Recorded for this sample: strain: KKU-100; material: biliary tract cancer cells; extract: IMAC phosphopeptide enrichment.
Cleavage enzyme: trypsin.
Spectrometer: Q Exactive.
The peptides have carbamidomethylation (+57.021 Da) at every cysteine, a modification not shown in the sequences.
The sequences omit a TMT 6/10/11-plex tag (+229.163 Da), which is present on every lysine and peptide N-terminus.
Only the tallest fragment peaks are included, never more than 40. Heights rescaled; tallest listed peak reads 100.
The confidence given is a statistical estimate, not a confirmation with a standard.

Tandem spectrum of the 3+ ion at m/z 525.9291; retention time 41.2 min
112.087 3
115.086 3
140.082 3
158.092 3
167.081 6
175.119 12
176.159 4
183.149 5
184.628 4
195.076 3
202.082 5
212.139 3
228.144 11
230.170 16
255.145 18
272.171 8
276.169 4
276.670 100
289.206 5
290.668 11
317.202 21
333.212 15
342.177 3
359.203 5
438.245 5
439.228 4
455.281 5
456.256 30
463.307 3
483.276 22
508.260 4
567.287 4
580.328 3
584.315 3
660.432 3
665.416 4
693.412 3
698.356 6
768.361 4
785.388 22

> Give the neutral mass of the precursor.
(m/z − 1.00728) × 3 = 1574.765 Da.

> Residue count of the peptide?
Residue count: 12.

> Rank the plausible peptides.
SPS(+79.97)PISNQPSPR
Reliability: 0.98
Runners-up: none in contention

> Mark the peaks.
112.087 → Imm-R-NH3
158.092 → y1-NH3
175.119 → y1
202.082 → internal SN
230.170 → intact tag
255.145 → y2-NH3
272.171 → y2
289.206 → a1
317.202 → b1
342.177 → y3-NH3
359.203 → y3
438.245 → y4-H2O
439.228 → y4-NH3
456.256 → y4
483.276 → b3-H3PO4
567.287 → y5-NH3
580.328 → b4-H3PO4
584.315 → y5
693.412 → b5-H3PO4
698.356 → y6
768.361 → y7-NH3
785.388 → y7

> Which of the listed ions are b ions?
b1.

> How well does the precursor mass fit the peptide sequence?
Calculation gives m/z 525.9292, hence an error of -0.1 ppm.

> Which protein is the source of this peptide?
TGF-beta-activated kinase 1 and MAP3K7-binding protein 3 (TAB3, Q8N5C8), residues 383 to 394.

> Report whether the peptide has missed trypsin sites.
There are none.